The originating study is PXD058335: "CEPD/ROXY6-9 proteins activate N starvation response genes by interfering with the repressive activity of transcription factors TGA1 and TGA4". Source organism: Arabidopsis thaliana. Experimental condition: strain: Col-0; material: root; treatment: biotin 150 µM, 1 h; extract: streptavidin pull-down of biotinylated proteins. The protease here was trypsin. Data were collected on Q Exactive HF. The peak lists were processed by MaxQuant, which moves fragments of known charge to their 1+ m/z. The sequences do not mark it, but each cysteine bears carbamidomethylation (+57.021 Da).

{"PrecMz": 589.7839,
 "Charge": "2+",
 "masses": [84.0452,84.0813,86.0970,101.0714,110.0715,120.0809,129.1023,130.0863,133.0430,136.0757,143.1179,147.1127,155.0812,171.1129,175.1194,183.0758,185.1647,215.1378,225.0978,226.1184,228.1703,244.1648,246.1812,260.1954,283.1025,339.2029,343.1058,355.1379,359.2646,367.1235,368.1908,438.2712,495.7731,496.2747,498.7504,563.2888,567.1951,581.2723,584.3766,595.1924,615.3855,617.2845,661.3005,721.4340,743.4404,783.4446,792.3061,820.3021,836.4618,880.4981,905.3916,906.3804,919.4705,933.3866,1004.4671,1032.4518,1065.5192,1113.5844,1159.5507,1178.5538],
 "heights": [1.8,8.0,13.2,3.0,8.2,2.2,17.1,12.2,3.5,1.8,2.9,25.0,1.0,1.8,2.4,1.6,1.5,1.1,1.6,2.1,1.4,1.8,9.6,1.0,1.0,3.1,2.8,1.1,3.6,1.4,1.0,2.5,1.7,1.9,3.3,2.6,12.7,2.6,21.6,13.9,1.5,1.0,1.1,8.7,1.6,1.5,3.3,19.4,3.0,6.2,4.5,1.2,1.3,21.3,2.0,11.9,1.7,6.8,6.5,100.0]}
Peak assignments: 147.1127 y1 +K | 246.1812 y2 +V | 359.2646 y3 +L | 584.3766 y5 +PQ | 721.4340 y6 +H | 836.4618 y7 +D | 498.7504 y8++ +C | 183.0758 b2 +(pyro)-QA | 343.1058 b3 +C | 595.1924 b5 +DH | 820.3021 b7 +PQ | 933.3866 b8 +L | 1032.4518 b9 +V | 129.1023 y1-H2O | 130.0863 y1-NH3 | 228.1703 y2-H2O | 84.0452 a1 | 155.0812 a2 | 567.1951 a5 | 792.3061 a7 | 905.3916 a8 | 581.2723 parent-NH3++ | 1178.5538 parent | 226.1184 int PQ | 339.2029 int PQL | 438.2712 int PQLV | 84.0813 K-NH3 immonium | 86.0970 L/I immonium | 101.0714 Q immonium | 110.0715 H immonium | 133.0430 C(cam) immonium
Peptide: (pyro)-QACDHPQLVK [99%]
Calculated mass: 1177.5550 Da
Precursor error: -1.5 ppm
Intensity explained: 85%
Bonds covered: 7 of 9